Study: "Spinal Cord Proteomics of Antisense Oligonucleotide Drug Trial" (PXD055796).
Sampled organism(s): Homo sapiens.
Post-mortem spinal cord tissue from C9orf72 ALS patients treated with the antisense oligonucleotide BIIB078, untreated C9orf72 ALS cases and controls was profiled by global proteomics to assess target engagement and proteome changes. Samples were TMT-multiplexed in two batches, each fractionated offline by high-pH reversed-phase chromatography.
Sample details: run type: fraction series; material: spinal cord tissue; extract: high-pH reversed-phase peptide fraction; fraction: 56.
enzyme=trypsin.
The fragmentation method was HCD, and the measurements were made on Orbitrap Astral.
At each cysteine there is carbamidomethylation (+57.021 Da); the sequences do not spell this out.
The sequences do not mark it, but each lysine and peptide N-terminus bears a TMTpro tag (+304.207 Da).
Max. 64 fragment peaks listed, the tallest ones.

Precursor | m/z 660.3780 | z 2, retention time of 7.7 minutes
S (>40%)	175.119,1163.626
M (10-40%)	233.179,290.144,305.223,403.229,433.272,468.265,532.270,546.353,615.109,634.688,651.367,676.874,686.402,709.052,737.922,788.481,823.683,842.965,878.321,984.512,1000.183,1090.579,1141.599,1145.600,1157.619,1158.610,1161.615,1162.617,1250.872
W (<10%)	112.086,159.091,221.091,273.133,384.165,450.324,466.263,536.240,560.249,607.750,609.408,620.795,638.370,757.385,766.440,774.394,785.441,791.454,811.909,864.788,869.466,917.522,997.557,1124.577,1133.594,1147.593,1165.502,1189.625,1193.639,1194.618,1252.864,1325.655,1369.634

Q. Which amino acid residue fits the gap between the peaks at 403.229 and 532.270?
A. The gap comes to 129.041. The residue that fits is glutamate (E), residue mass 129.043.

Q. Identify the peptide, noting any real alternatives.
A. QLLEELDR
Confidence: almost certain, 98%
Alternatives: none found

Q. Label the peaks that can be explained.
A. 175.119 y1 +R, 290.144 y2 +D, 403.229 y3 +L, 532.270 y4 +E, 774.394 y6 +LE, 433.272 b1 +Q, 546.353 b2 +L, 788.481 b4 +LE, 917.522 b5 +E, 869.466 y7-18, 651.367 precursor-18^2, 112.086 Imm-R-17

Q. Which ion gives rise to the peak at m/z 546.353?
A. The identity of the m/z 546.353 peak is b2: the first 2 residues (QL), charge 1+.